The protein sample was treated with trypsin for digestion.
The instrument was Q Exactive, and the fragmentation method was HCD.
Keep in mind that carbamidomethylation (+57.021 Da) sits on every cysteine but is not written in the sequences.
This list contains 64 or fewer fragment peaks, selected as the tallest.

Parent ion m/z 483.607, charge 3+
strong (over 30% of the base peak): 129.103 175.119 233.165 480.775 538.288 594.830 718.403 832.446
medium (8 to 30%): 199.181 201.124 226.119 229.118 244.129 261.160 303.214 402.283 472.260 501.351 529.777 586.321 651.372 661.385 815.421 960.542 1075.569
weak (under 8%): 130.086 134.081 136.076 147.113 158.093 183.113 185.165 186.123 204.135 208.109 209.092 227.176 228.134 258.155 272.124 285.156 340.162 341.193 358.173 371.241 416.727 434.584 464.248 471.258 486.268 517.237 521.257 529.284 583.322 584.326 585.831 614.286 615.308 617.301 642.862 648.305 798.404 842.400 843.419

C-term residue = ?
It is arginine (R).

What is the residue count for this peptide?
It has 12 residues.

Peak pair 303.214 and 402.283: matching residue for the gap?
The gap equals 99.069 and corresponds to valine (V), which has a residue mass of 99.068.

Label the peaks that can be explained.
y1-NH3 158.093
y1 175.119
internal LI-CO 199.181
internal ID-CO 201.124
internal LI 227.176
internal ID 229.118
a2 233.165
internal DK 244.129
b2 261.160
y2 303.214
internal DKN 358.173
y3 402.283
y7++ 416.727
y11+++ 434.584
b4-H2O 471.258
y8-NH3++ 472.260
y8++ 480.775
y4 501.351
y9-H2O++ 529.284
y9-NH3++ 529.777
y9++ 538.288
y10-H2O++ 585.831
y10-NH3++ 586.321
y10++ 594.830
y11-NH3++ 642.862
y11++ 651.372
y5 661.385
y6 718.403
y7-NH3 815.421
y7 832.446
y8 960.542
y9 1075.569

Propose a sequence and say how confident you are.
FLIDKNGCVVKR - 99%